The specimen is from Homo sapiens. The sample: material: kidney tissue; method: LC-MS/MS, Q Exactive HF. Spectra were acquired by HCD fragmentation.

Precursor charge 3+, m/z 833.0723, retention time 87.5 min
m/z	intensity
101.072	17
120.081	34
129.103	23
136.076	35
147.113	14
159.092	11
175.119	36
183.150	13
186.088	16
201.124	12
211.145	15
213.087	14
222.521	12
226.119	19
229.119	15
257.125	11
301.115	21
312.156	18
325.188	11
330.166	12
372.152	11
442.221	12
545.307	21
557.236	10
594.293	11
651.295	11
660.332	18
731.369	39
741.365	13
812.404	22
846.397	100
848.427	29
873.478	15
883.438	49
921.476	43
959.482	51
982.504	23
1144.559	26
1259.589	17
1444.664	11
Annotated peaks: 101.07 (immonium Q) | 120.08 (immonium F) | 136.08 (immonium Y) | 175.12 (y1) | 183.15 (a2) | 186.09 (internal GQ) | 201.12 (internal ID-CO) | 211.15 (b2) | 229.12 (internal ID) | 257.13 (internal AGQ) | 301.12 (internal GQD) | 372.15 (internal AGQD) | 545.31 (y4) | 594.29 (b5) | 660.33 (y5) | 731.37 (y6) | 741.37 (b6) | 812.40 (b7) | 846.40 (y7) | 883.44 (b8) | 959.48 (y8) | 982.50 (b9) | 1144.56 (y10) | 1259.59 (y11) | 1444.66 (y13)
Candidates: {"PLYGYFAAVAGQDGQIDADELQR": "99%"}
Modified residues: none | Formula: C111H165N29O37 | Precursor error: +1.2 ppm | Share of listed intensity explained: 72% | Bonds covered: 15 of 22 | Protein: Sorcin (SRI, P30626) | Observed mass: 2496.195 Da | Order not shown by the fragments: P1-L2, Y3-Y5, G11-Q12, G14-Q15, E20-Q22